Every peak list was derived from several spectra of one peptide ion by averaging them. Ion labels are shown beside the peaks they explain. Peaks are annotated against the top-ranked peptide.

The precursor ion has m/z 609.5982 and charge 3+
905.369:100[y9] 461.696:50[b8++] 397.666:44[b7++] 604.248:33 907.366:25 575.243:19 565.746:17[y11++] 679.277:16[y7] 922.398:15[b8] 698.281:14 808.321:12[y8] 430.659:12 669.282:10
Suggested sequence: NGHHHNPQPEEDGGSSK (prob. 0.90)
Matched intensity: 69%; Bond coverage: 5 of 16; Residues the ladder does not order: N1-N6, E11-K17

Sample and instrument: The sample analysed here came from Zea mays. Fragmentation by CID.